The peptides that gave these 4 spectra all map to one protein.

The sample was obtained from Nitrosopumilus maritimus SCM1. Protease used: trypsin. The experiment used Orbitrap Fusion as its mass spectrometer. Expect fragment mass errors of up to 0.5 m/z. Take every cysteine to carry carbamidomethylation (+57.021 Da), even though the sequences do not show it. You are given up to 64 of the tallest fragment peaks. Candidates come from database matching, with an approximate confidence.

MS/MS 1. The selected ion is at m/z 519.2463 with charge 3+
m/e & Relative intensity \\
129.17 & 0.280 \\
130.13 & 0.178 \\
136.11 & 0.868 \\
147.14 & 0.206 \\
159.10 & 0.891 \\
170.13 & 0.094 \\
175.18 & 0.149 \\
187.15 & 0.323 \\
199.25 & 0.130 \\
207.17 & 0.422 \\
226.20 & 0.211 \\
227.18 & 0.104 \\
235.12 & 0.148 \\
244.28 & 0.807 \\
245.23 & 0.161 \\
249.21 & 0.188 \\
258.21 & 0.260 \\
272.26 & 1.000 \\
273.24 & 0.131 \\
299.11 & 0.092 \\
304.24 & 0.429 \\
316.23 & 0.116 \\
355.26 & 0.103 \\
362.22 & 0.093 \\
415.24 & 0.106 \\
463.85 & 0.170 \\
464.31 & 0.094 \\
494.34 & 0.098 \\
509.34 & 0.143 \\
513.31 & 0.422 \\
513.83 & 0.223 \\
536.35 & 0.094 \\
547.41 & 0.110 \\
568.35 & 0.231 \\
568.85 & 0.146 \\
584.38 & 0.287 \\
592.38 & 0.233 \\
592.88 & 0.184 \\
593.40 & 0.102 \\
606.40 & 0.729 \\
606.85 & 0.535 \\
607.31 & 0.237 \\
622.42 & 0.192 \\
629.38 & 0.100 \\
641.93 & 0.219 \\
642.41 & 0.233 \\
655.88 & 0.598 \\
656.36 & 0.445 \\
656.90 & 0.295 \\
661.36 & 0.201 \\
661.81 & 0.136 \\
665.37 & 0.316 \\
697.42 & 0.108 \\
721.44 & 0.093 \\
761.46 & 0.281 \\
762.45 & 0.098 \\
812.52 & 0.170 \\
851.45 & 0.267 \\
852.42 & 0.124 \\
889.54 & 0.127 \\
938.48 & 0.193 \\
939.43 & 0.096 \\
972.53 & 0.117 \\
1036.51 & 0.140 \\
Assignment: YAWVM[+15.9949]DNIKDER (prob. 99%)
Annotated peaks: 159.10 [imm W], 136.11 [imm Y], 304.24 [y2], 207.17 [a2], 513.31 [p-H2O 3+], 642.41 [y5-H2O], 568.35 [y9 2+], 661.36 [y10 2+], 175.18 [y1], 235.12 [b2], 1036.51 [y8], 889.54 [y7], 547.41 [y4]

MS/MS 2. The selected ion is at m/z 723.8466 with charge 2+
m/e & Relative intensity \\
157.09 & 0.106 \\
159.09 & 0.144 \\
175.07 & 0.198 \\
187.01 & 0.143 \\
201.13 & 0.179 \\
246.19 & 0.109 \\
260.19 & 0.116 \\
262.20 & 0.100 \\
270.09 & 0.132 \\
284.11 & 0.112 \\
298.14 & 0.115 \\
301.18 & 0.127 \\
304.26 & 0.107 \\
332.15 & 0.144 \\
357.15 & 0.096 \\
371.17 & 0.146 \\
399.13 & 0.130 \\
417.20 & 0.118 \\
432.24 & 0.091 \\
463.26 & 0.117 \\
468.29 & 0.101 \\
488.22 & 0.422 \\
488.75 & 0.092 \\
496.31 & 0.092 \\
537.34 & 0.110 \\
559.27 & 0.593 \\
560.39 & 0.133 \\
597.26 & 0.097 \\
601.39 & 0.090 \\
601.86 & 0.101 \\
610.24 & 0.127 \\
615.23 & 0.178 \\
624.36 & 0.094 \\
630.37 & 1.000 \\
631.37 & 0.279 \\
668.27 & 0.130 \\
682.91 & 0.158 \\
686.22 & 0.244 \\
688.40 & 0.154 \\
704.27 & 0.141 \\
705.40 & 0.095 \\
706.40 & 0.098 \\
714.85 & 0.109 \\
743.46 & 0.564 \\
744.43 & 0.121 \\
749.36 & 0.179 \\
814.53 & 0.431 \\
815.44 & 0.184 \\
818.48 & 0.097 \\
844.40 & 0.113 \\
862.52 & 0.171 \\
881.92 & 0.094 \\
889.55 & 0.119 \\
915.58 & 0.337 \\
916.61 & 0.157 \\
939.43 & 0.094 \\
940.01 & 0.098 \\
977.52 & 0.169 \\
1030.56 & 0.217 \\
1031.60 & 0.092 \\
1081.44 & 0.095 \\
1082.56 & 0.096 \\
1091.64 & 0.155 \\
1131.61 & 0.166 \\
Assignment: EGETDTAIAAGGQAR (prob. 99%)
Annotated peaks: 630.37 [y7], 559.27 [y6], 743.46 [y8], 814.53 [y9], 488.22 [y5], 915.58 [y10], 631.37 [y7 13C], 686.22 [b7-H2O], 1030.56 [y11], 175.07 [y1], 815.44 [y9 13C], 615.23 [b6-H2O], 1131.61 [y12], 916.61 [y10 13C], 159.09 [a2], 187.01 [b2], 704.27 [b7], 560.39 [y6 13C], 399.13 [b4-H2O], 744.43 [y8 13C], 417.20 [b4], 298.14 [b3-H2O], 246.19 [y2], 714.85 [p-H2O 2+], 157.09 [y1-H2O], 1031.60 [y11 13C]

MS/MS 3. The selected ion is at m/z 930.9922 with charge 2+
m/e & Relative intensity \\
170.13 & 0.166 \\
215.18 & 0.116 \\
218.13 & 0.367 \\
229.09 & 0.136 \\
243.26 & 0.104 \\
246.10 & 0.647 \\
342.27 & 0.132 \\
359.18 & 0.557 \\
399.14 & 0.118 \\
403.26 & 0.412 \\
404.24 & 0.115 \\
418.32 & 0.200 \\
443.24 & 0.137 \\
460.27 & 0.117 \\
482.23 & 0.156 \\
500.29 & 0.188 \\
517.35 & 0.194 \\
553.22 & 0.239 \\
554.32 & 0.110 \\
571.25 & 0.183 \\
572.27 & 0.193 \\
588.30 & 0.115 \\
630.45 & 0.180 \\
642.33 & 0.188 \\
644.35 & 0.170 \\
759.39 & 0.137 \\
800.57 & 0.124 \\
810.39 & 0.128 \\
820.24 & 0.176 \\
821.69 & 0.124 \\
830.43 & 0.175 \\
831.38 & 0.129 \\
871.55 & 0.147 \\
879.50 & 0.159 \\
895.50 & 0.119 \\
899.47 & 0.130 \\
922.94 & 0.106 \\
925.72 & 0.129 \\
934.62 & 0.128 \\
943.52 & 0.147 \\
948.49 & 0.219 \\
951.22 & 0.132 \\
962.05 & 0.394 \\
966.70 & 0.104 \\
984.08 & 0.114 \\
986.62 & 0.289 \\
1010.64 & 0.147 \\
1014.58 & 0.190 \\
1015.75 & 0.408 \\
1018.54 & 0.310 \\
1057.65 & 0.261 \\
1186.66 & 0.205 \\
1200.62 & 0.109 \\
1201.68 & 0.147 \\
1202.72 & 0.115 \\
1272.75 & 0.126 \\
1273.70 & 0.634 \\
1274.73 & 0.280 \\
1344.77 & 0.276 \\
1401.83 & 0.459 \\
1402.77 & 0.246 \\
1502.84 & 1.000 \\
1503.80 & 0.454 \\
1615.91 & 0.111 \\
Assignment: NMITGASEADAAVLVLSAK (prob. 99%)
Annotated peaks: 1502.84 [y16], 246.10 [b2], 1273.70 [y13], 359.18 [b3], 1401.83 [y15], 1503.80 [y16 13C], 218.13 [y2 or a2], 986.62 [y10], 1274.73 [y13 13C], 1344.77 [y14], 1057.65 [y11], 1402.77 [y15 13C], 1186.66 [y12], 418.32 [y4], 517.35 [y5 or b5], 500.29 [b5-NH3 or y5-NH3], 571.25 [b6-NH3], 630.45 [y6], 871.55 [y9], 443.24 [b4-NH3], 229.09 [b2-NH3], 342.27 [b3-NH3], 800.57 [y8], 460.27 [b4], 588.30 [b6], 1615.91 [y17]

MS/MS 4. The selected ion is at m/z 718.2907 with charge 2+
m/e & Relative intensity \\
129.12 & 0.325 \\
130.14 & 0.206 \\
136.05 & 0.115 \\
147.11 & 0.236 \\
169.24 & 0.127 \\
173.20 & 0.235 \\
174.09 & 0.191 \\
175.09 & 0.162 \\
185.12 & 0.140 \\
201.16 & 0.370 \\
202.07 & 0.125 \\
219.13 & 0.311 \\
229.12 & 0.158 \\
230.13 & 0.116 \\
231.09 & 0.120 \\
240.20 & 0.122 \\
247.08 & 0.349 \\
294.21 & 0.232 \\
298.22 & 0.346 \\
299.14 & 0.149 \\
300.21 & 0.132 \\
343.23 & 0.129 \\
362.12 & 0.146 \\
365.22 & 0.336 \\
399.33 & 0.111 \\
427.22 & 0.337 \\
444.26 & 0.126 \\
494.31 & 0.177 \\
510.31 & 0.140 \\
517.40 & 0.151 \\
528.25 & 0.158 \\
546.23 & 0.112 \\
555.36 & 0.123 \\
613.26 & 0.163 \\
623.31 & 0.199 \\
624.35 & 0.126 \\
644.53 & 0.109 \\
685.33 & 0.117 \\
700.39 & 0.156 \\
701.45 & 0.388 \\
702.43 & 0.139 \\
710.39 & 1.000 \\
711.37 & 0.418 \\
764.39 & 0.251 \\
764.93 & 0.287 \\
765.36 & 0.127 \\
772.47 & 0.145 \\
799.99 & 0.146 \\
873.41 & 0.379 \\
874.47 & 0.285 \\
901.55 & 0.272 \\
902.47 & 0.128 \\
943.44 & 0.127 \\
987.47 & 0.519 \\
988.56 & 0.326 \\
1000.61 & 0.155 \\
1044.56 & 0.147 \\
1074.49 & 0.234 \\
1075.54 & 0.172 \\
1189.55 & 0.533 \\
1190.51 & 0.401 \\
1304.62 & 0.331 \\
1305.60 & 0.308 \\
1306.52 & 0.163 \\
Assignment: MDDSNYSEEAFK (prob. 99%)
Annotated peaks: 710.39 [y6], 1189.55 [y10], 987.47 [y8], 711.37 [y6 13C], 1190.51 [y10 13C], 873.41 [y7], 247.08 [b2], 365.22 [y3], 1304.62 [y11], 988.56 [y8 13C], 129.12 [y1-H2O], 219.13 [a2], 1305.60 [y11 13C], 147.11 [y1], 1074.49 [y9], 294.21 [y2], 623.31 [y5], 494.31 [y4], 1075.54 [y9 13C], 229.12 [b2-H2O], 362.12 [b3], 136.05 [imm Y], 546.23 [b5-NH3]

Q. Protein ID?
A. Elongation factor 1-alpha (tuf, A9A3J8).

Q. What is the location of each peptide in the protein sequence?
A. YAWVMDNIKDER (56-67), NMITGASEADAAVLVLSAK (101-119), EGETDTAIAAGGQAR (120-134), MDDSNYSEEAFK (155-166).

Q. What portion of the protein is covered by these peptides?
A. 58 of 432 amino acid residues (13%).